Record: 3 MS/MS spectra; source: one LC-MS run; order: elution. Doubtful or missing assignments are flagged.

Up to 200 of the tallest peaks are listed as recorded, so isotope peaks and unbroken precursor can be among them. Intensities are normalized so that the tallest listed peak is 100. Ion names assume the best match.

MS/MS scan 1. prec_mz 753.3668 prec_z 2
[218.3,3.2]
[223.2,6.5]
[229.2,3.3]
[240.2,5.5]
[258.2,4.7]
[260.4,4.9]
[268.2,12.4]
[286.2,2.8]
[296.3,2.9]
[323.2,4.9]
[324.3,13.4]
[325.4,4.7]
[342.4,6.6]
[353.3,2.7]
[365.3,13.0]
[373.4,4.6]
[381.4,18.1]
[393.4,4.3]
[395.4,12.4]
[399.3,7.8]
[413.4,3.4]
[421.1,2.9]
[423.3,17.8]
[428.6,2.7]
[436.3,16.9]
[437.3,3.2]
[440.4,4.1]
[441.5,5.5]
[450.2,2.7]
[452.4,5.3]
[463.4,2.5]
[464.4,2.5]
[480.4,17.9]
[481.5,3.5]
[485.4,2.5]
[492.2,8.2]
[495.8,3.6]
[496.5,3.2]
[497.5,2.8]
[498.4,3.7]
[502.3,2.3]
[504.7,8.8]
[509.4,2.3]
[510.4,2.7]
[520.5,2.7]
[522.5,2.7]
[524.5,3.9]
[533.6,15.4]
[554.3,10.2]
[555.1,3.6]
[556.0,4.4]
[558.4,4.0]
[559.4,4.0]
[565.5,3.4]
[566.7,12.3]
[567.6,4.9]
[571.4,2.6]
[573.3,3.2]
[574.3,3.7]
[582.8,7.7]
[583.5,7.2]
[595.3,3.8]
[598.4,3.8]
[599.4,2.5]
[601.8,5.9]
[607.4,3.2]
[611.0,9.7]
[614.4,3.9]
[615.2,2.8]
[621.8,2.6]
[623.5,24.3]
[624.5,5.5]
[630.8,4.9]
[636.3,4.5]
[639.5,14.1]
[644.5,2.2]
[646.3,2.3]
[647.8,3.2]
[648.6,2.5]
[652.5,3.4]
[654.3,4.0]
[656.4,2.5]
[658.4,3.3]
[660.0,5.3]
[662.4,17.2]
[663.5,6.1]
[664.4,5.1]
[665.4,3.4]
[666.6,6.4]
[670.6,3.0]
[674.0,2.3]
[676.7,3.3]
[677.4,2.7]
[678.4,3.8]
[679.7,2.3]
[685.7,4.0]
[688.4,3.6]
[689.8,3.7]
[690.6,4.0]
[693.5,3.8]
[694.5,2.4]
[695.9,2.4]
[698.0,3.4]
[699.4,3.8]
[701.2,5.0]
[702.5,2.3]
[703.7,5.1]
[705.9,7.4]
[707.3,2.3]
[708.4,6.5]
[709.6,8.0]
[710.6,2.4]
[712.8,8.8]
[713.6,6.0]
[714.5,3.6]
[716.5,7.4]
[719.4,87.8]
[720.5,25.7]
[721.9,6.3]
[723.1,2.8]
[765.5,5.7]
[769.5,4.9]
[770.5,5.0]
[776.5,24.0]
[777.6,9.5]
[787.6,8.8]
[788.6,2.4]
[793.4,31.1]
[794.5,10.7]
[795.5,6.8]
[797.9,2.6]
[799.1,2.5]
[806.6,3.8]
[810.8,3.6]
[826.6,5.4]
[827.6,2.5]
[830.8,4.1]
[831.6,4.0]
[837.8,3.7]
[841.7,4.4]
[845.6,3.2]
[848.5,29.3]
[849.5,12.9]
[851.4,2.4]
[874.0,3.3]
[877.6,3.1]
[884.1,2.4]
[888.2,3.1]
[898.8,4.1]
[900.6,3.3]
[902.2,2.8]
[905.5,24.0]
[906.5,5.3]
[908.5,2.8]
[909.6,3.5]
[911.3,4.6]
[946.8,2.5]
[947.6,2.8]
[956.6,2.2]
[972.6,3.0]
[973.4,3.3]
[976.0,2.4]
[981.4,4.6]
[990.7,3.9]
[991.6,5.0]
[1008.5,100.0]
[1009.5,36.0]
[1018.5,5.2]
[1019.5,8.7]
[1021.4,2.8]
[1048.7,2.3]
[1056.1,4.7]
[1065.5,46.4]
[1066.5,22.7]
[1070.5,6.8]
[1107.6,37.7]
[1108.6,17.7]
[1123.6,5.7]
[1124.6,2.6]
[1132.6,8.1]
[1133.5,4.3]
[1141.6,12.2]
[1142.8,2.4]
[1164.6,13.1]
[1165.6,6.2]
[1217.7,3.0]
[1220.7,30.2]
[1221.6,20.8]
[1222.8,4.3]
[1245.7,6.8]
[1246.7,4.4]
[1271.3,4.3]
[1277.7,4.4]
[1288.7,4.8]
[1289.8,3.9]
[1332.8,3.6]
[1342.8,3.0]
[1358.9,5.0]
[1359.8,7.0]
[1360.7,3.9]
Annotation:
| m/z | ion |
|---|---|
| 365.3 | y3 |
| 436.3 | y4 |
| 662.4 | y6 |
| 719.4 | y7 |
| 848.5 | y8 |
| 1008.5 | y9 |
| 504.7 | y9 2+ |
| 1107.6 | y10 |
| 554.3 | y10 2+ |
| 1220.7 | y11 |
| 611.0 | y11 2+ |
| 286.2 | b2 |
| 399.3 | b3 |
| 498.4 | b4 |
| 658.4 | b5 |
| 787.6 | b6 |
| 1070.5 | b9 |
| 1141.6 | b10 |
| 1288.7 | b11 |
| 268.2 | b2-H2O |
| 381.4 | b3-H2O |
| 480.4 | b4-H2O |
| 1123.6 | b10-H2O |
| 258.2 | a2 |
| 437.3 | y4 isotope |
| 481.5 | b4-H2O isotope |
| 663.5 | y6 isotope |
| 720.5 | y7 isotope |
| 788.6 | b6 isotope |
| 849.5 | y8 isotope |
| 1009.5 | y9 isotope |
| 1108.6 | y10 isotope |
| 1124.6 | b10-H2O isotope |
| 1221.6 | y11 isotope |
| 1289.8 | b11 isotope |
Proposed sequence: E[+57.0215]VLVC[+57.0215]EGPEAFAK (0.25) / EVLVC[+57.0215]EGPE[+57.0215]AFAK (0.25) / EVLVC[+57.0215]E[+57.0215]GPEAFAK (0.15)
The site of the modification is ambiguous.

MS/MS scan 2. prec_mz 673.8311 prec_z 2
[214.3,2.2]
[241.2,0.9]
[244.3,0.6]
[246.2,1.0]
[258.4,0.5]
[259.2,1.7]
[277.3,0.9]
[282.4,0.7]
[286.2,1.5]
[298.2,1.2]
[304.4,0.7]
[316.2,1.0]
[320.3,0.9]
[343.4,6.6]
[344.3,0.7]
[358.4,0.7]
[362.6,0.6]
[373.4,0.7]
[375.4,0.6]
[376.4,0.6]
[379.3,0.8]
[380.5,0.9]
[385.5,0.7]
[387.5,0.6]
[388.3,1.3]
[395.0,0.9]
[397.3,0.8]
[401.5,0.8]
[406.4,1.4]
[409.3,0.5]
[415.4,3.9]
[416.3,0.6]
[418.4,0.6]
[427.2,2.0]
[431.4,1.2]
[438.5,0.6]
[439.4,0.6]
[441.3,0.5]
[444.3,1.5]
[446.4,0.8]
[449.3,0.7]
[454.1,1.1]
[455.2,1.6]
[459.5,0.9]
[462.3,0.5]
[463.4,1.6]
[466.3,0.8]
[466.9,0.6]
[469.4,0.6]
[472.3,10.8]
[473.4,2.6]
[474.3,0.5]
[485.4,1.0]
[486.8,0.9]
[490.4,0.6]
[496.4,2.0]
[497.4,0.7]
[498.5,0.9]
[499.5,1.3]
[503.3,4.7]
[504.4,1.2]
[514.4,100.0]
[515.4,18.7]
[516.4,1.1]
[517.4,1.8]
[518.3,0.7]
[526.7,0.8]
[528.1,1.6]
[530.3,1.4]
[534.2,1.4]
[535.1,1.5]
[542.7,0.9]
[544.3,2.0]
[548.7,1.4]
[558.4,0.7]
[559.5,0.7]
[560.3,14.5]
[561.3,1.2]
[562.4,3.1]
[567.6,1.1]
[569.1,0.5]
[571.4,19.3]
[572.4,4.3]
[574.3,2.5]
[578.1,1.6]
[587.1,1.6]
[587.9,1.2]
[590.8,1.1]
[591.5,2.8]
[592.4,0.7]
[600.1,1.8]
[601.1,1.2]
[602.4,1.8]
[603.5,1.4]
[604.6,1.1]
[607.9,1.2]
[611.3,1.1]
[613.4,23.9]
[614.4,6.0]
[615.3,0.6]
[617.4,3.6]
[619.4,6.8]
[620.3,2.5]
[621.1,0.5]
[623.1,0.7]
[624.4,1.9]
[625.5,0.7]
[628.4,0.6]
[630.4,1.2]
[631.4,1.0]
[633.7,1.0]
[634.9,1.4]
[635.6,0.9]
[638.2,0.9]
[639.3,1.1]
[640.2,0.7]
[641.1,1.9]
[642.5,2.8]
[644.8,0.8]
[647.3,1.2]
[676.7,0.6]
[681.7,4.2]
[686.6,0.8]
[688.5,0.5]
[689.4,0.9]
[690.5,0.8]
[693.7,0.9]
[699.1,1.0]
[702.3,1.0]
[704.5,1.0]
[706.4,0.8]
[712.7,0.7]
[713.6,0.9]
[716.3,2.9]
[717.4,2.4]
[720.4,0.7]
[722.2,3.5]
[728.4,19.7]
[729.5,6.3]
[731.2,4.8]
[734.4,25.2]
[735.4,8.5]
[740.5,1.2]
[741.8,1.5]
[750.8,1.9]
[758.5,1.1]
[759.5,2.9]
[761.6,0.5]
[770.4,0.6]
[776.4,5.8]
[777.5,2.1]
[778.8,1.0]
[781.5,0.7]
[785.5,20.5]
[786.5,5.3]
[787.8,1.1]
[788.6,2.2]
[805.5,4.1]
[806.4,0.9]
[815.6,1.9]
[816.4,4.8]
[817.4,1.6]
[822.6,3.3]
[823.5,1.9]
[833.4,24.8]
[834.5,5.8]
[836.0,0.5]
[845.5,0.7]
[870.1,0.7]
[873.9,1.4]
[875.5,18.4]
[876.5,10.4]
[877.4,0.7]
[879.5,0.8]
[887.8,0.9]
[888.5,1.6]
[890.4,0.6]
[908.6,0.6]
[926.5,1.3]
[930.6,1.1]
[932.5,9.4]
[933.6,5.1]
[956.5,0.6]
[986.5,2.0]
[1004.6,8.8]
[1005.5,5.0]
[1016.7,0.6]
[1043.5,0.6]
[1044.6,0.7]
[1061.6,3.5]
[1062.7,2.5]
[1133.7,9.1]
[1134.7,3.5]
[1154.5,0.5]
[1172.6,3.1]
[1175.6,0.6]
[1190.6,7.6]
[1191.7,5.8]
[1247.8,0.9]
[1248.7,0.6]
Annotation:
| m/z | ion |
|---|---|
| 514.4 | y4 |
| 613.4 | y5 |
| 728.4 | y6 |
| 875.5 | y7 |
| 1004.6 | y8 |
| 1133.7 | y9 |
| 1190.6 | y10 |
| 214.3 | b2 |
| 343.4 | b3 |
| 472.3 | b4 |
| 619.4 | b5 |
| 734.4 | b6 |
| 833.4 | b7 |
| 496.4 | y4-H2O |
| 716.3 | b6-H2O |
| 805.5 | a7 |
| 473.4 | b4 isotope |
| 497.4 | y4-H2O isotope |
| 515.4 | y4 isotope |
| 614.4 | y5 isotope |
| 620.3 | b5 isotope |
| 729.5 | y6 isotope |
| 735.4 | b6 isotope |
| 834.5 | b7 isotope |
| 876.5 | y7 isotope |
| 1005.5 | y8 isotope |
| 1134.7 | y9 isotope |
| 1191.7 | y10 isotope |
Proposed sequence: [+57.0215]-VGEEFDVPLER (0.60) / VGE[+57.0215]EFDVPLER (0.10)
The site of the modification is ambiguous.

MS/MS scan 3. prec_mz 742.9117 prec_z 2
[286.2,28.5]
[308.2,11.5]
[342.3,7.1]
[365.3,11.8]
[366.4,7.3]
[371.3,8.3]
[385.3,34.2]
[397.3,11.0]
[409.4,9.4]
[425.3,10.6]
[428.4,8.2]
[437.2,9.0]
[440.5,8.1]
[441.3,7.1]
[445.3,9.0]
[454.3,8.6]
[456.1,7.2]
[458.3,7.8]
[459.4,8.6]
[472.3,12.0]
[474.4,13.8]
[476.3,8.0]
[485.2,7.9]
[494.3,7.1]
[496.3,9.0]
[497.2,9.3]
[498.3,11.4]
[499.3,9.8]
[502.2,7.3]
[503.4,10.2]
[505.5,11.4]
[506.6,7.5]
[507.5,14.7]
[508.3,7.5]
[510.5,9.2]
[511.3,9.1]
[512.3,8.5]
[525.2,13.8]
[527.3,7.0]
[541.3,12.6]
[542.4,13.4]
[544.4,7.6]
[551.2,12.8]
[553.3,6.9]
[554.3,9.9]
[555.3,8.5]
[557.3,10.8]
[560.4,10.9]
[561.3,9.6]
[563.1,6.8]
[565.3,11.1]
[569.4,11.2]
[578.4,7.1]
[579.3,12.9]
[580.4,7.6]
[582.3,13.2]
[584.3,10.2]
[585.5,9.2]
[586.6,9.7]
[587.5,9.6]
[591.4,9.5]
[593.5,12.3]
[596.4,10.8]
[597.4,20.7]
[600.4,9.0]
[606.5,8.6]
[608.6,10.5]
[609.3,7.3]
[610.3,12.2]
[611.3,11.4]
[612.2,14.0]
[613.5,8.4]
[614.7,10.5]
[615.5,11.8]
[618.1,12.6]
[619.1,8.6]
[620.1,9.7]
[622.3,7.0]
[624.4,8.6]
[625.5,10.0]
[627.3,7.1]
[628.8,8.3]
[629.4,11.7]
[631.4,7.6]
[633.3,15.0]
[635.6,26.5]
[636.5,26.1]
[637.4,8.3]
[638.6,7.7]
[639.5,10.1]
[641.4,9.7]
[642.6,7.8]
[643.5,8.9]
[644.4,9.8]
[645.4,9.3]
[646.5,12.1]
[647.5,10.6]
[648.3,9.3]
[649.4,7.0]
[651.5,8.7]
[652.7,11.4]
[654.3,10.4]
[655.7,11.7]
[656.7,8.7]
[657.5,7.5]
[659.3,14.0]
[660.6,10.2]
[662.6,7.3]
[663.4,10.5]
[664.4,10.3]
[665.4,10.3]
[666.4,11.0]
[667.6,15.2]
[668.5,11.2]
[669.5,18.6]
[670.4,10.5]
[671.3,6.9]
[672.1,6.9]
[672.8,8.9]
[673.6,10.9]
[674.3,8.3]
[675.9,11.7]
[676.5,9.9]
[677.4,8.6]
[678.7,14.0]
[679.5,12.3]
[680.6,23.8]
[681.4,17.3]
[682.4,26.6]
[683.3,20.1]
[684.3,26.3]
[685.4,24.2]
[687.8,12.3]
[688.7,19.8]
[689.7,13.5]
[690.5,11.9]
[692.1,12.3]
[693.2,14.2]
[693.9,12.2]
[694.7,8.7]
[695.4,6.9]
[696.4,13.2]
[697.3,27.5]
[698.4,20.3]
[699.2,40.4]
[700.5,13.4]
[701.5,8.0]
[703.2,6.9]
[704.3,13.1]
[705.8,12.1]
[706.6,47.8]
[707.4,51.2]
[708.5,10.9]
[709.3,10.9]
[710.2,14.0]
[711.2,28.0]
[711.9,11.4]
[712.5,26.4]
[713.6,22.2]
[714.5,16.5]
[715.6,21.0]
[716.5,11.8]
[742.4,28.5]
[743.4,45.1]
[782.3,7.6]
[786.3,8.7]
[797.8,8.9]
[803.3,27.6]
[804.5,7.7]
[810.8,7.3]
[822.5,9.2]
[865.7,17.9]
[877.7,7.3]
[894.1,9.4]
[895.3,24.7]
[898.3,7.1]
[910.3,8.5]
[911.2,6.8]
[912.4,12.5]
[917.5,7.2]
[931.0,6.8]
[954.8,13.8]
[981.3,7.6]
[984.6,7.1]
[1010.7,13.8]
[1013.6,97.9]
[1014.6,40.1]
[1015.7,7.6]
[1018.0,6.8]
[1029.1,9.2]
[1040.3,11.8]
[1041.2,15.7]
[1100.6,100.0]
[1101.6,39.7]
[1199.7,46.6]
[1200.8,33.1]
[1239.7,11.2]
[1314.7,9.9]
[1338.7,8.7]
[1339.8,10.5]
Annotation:
| m/z | ion |
|---|---|
| 474.4 | y4 |
| 1013.6 | y9 |
| 1100.6 | y10 |
| 1199.7 | y11 |
| 1314.7 | y12 |
| 286.2 | b2 |
| 385.3 | b3 |
| 472.3 | b4 |
| 682.4 | b6 |
| 898.3 | b8 |
| 1239.7 | b11 |
| 1338.7 | b12 |
| 541.3 | a5 |
| 1014.6 | y9 isotope |
| 1101.6 | y10 isotope |
| 1200.8 | y11 isotope |
Proposed sequence: [+57.0215]-LDVSPISEIIDVK (0.40) / LD[+57.0215]VSPISEIIDVK (0.35)
The site of the modification is ambiguous.

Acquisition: The sample analysed here came from Drosophila melanogaster. The study identifies in vivo interaction partners of the toxic C9orf72 arginine-rich dipeptide repeat proteins (polyGR, polyPR) in adult Drosophila neurons. Tagged dipeptide proteins were expressed in adult neurons and purified by tandem affinity purification for LC-MS/MS, with polyGA as negative control and three independent replicates. Conditions of this sample: material: brain (adult neurons); genotype: elavGS-driven polyGR (90-100 repeats) with GSTAP tag; treatment: bait: polyGR; extract: tandem affinity purification (GSTAP). Enzymatic digestion was performed using trypsin. These are CID spectra acquired on LTQ Orbitrap Velos. Fragments were measured at unit resolution, so match them within 0.5 m/z.